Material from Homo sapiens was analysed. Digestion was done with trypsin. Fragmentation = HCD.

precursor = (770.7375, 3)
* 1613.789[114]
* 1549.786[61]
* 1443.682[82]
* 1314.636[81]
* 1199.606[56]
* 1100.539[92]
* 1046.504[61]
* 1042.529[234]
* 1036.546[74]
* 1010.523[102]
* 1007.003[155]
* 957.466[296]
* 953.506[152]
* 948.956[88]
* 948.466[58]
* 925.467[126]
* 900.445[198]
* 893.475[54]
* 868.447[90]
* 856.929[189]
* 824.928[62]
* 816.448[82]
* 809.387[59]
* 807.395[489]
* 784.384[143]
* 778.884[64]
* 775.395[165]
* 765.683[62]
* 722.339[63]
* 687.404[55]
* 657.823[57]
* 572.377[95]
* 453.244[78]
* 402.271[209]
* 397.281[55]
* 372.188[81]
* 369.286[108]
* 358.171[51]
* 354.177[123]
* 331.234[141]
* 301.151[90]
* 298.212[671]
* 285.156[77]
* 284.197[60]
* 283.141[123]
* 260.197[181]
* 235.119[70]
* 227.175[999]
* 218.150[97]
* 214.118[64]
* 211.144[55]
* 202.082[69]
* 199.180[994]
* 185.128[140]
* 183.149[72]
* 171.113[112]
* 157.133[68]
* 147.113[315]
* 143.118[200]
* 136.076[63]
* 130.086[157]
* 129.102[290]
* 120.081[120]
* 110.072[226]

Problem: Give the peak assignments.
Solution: 147.113 -> y1, 260.197 -> y2, 331.234 -> y3, 402.271 -> y4, 572.377 -> y6, 687.404 -> y7, 816.448 -> y8, 953.506 -> y9, 1100.539 -> y10, 1199.606 -> y11, 1314.636 -> y12, 657.823 -> y12(2+), 1443.682 -> y13, 722.339 -> y13(2+), 778.884 -> y14(2+), 1613.789 -> y15, 807.395 -> y15(2+), 856.929 -> y16(2+), 900.445 -> y17(2+), 957.466 -> y18(2+), 1007.003 -> y19(2+), 1042.529 -> y20(2+), 227.175 -> b2, 298.212 -> b3, 397.281 -> b4, 129.102 -> y1-H2O, 130.086 -> y1-NH3, 1036.546 -> y10-CH4SO, 1549.786 -> y15-CH4SO, 775.395 -> y15-CH4SO(2+), 824.928 -> y16-CH4SO(2+), 868.447 -> y17-CH4SO(2+), 925.467 -> y18-CH4SO(2+), 948.466 -> y18-H2O(2+), 948.956 -> y18-NH3(2+), 1010.523 -> y20-CH4SO(2+), 199.180 -> a2, 369.286 -> a4, 143.118 -> AV-CO internal, 157.133 -> LA-CO internal, 171.113 -> AV internal, 185.128 -> LA internal, 202.082 -> NS internal, 214.118 -> VN internal, 283.141 -> VNS-H2O internal, 284.197 -> LAV internal, 285.156 -> AVN internal, 301.151 -> VNS internal, 358.171 -> NSVG internal, 372.188 -> AVNS internal, 110.072 -> imm. H

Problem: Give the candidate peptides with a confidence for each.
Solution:
  ILAVNSVGLEDVM(+15.99)HEDAVAALK (confident, 99%)

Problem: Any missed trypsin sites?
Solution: None present.

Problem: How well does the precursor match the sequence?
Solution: The computed m/z is 770.7385; the error is therefore -1.3 ppm.

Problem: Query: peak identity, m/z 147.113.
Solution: That's y1 at m/z 147.113, in other words the last residue (K), charge 1+.